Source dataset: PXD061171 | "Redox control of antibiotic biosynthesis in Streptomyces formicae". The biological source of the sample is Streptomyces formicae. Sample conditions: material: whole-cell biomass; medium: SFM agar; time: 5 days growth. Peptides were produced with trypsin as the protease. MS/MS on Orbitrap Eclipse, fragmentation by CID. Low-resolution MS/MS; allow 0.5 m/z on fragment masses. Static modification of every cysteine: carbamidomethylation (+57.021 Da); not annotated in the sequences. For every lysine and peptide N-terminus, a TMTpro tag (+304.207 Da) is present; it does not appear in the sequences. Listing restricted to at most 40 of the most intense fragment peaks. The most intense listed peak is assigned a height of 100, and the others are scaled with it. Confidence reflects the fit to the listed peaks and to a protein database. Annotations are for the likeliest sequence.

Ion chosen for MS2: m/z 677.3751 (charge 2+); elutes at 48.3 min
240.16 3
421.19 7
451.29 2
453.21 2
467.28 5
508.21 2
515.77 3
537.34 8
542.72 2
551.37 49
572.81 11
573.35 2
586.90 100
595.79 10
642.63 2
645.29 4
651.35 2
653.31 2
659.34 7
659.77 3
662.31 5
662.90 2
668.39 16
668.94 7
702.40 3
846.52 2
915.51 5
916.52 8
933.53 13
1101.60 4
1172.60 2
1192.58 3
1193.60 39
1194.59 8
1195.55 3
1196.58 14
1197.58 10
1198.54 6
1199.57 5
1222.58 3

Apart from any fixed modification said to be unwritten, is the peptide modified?
No reportable modification.

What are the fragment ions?
421.19 → y4
508.21 → y5
551.37 → b8^2
586.90 → b9^2
668.39 → precursor-18^2
702.40 → b3
846.52 → b5
915.51 → b6-18
916.52 → b6-17
933.53 → b6
1101.60 → b8
1172.60 → b9

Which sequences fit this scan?
RQLGSSPAAY
Probability correct: 99%
Lower-ranked matches: n/a